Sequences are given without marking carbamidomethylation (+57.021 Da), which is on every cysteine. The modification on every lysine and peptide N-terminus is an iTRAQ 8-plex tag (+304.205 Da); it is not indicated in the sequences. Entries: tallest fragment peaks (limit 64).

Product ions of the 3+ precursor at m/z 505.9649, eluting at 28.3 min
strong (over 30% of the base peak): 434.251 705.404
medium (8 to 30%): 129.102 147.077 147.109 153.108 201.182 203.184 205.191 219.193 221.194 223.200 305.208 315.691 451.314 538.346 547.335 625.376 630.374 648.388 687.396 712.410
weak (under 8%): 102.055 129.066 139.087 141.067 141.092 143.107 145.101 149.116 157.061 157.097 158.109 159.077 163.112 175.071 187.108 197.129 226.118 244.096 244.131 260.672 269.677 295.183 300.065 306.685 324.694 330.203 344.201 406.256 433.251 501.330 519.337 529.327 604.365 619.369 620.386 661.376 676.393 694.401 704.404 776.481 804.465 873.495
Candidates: {"EITGVSSSK": 0.99}
Monoisotopic mass: 1514.8765 Da | Precursor mass error: -2.4 ppm | Matched intensity: 65% | Bond coverage: 8 of 8 | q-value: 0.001 | Protein match: Translation initiation factor eIF2B subunit delta (EIF2B4, A0A8C2P2C5) | Location: 305-313 | Protein's organism: Capra hircus | Order not shown by the fragments: none
Peaks accounted for: 102.055 = Imm-E, 129.102 = internal-GV-CO, 141.067 = internal-TG-H2O, 147.077 = internal-SS-CO, 157.061 = internal-SS-H2O, 157.097 = internal-GV, 159.077 = internal-TG, 175.071 = internal-SS, 187.108 = internal-VS, 260.672 = y2-H2O++, 269.677 = y2++, 305.208 = intact tag, 406.256 = a1+, 434.251 = b1+, 451.314 = y1+, 519.337 = a2+, 529.327 = b2-H2O+, 538.346 = y2+, 547.335 = b2+, 620.386 = a3+, 625.376 = y3+, 630.374 = b3-H2O+, 648.388 = b3+, 687.396 = b4-H2O+, 694.401 = y4-H2O+, 705.404 = b4+, 712.410 = y4+, 776.481 = a5+, 804.465 = b5+, 873.495 = b6-H2O+

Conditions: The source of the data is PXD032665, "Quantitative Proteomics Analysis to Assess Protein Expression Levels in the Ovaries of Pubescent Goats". Organism(s): Capra hircus. Experimental condition: strain: Anhui white goat; material: ovary; itraq mix: prepubertal and pubertal ovaries. The enzyme used for digestion was trypsin. Source instrument: Q Exactive HF.